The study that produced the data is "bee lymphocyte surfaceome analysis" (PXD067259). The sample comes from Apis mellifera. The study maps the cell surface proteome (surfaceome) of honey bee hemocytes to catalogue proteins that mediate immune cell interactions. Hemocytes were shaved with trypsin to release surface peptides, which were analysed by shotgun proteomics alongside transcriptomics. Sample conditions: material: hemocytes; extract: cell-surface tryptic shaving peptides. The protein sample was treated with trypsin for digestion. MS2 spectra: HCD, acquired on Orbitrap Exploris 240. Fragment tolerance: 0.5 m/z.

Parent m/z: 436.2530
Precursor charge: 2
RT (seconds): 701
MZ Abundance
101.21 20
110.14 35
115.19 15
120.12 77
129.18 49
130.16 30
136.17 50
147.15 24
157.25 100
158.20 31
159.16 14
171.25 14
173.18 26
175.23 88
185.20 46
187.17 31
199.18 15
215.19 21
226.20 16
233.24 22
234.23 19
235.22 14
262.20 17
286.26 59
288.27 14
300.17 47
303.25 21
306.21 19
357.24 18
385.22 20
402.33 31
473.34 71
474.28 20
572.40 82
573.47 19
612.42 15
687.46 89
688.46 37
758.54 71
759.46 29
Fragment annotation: 157.25 (a2 or y1-H2O); 175.23 (y1); 185.20 (b2); 300.17 (b3); 303.25 (y3); 402.33 (y4); 473.34 (y5); 474.28 (y5 13C); 572.40 (y6); 573.47 (y6 13C); 687.46 (y7); 688.46 (y7 13C); 758.54 (y8); 759.46 (y8 13C)
Top candidate: IADVAVGAR
Conf.: secure
Modified residues: none; Precursor mass error: -1.0 ppm; Intensity explained: 52%; Bond coverage: 7 of 8; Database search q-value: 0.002; From protein: Laminin subunit gamma-1 (LOC409474, A0A7M7MQZ9); Location: 275-283; Observed mass: 870.491 Da; Order taken from the database: G7-A8